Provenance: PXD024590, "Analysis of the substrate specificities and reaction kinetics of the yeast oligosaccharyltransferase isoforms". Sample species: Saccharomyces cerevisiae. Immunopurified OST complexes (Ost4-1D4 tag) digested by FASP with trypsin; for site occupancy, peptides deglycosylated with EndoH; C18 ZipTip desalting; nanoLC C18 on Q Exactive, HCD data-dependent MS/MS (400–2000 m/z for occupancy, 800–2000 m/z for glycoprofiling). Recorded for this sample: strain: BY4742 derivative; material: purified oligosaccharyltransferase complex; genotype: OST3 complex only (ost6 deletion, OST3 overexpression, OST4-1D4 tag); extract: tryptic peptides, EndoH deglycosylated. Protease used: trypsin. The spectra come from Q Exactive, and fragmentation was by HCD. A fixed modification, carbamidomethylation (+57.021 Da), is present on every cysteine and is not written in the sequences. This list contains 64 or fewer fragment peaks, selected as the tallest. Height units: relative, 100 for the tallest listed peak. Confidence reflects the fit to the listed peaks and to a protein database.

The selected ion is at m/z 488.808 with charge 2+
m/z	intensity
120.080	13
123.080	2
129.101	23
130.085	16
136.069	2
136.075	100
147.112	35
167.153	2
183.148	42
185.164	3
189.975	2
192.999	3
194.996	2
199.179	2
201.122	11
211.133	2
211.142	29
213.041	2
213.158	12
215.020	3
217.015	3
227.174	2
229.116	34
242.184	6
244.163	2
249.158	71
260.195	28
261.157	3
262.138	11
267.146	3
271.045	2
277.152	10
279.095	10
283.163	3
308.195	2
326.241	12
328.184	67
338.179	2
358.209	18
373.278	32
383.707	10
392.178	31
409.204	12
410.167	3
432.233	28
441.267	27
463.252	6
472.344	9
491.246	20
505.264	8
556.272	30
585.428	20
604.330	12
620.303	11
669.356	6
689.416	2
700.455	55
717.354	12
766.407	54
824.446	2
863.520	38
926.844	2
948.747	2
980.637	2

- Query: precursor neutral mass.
  Applying (m/z − 1.00728) × 2 yields 975.601 Da.

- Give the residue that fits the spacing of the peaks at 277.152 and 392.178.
  The peaks are 115.026 apart, matching aspartate (D) with residue mass 115.027.

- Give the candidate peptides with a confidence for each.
  IYDLVILK - 0.99

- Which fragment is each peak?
  imm. Y	136.075
a2	249.158
internal-DLV	328.184
y6	700.455
y7	863.520
y1	147.112
internal-DL	229.116
y3	373.278
b3	392.178
y2	260.195
internal-DLVI	441.267
y1-H2O	129.101
internal-YDLV	491.246
y5	585.428
y1-NH3	130.085
b5	604.330
internal-LV	213.158
internal-LVI	326.241
internal-DL-CO	201.122
internal-YD	279.095
b2	277.152
y4	472.344
b4	505.264
y2-H2O	242.184
internal-LV-CO	185.164
internal-IL-CO	199.179
internal-IL	227.174
Probable second peptide in the scan: LPPIFFDK (2+, m/z 488.78): b2 211.142, y2 262.138, b3 308.195, y3 409.204, y4 556.272, y5 669.356, y6 766.407